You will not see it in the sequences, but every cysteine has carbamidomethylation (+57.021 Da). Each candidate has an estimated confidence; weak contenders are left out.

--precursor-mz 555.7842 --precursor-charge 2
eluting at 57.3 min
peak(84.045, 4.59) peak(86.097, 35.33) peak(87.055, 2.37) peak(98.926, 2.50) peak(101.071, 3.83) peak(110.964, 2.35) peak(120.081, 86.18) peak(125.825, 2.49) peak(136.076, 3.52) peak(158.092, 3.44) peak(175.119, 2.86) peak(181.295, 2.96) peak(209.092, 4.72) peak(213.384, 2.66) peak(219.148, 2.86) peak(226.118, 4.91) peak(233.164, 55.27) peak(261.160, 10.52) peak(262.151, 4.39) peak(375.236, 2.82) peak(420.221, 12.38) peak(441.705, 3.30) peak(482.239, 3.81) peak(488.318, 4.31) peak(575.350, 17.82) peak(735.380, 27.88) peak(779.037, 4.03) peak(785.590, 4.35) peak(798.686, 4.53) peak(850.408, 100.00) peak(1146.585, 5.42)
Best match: FLDCSLLSR - 0.99
PTMs: only the fixed ones | Formula: C48H79N13O15S | Calculated monoisotopic mass: 1109.5539 Da | Precursor error: -0.1 ppm | Intensity explained: 82% | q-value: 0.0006 | Measured neutral mass: 1109.554 Da | Order not shown by the fragments: F1-L2
Marked peaks: 850.408 -> y7, 120.081 -> Imm-F, 233.164 -> a2, 86.097 -> Imm-L/I, 735.380 -> y6, 575.350 -> y5, 261.160 -> b2, 262.151 -> y2, 488.318 -> y4, 158.092 -> y1-NH3, 175.119 -> y1, 375.236 -> y3

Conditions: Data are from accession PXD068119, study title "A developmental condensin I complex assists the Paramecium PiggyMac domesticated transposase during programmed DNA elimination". This sample is of Paramecium tetraurelia origin. The study asks how the Paramecium PiggyMac (Pgm) domesticated transposase and its PgmL partners are targeted during programmed DNA elimination. Proximity labelling proteomes of Pgm and PgmL4a revealed condensin I subunits, and immunoprecipitations of a developmental condensin tested its physical links to the cleavage machinery. The proteins underwent trypsin digestion. Instrument used: timsTOF Pro 2.